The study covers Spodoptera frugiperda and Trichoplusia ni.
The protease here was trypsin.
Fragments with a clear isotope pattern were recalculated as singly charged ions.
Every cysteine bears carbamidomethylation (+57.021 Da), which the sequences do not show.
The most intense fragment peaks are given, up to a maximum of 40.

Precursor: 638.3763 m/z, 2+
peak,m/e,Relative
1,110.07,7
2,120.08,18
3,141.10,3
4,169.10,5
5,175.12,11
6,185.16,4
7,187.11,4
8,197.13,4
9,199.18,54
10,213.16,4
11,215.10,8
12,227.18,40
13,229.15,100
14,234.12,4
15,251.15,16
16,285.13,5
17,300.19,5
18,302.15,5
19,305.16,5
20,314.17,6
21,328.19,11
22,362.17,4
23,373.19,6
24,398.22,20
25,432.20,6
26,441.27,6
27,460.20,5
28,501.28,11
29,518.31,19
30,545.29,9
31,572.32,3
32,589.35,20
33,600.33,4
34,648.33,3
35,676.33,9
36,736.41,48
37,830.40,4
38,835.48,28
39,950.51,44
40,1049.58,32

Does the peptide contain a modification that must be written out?
None.

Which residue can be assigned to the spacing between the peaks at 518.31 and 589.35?
The residue mass of alanine (A) is 71.04, which matches the gap of 71.04.

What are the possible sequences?
LLVDVFAPVFR
Posterior probability: 99%

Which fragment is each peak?
a(2) = 199.18, y(6) = 736.41, y(8) = 950.51, b(2) = 227.18, y(9) = 1049.58, y(7) = 835.48, y(5) = 589.35, y(4) = 518.31, imm F = 120.08, y(4)-NH3 = 501.28, int. LVD = 328.19, y(1) = 175.12, int. VD = 215.10, b(4) = 441.27, int. VDV = 314.17, int. AP = 169.10, y(2)-NH3 = 305.16, int. LV-CO = 185.16, int. VD-CO = 187.11, int. LV = 213.16, int. PV = 197.13, int. DVF = 362.17, int. AP-CO = 141.10, y(5)-NH3 = 572.32

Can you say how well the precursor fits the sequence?
The error is -0.5 ppm, given a calculated m/z of 638.3766.

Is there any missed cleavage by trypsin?
It has none.

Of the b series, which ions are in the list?
b2 and b4.

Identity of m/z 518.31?
Identity of m/z 518.31: y(4) - the last 4 residues (PVFR), charge 1+.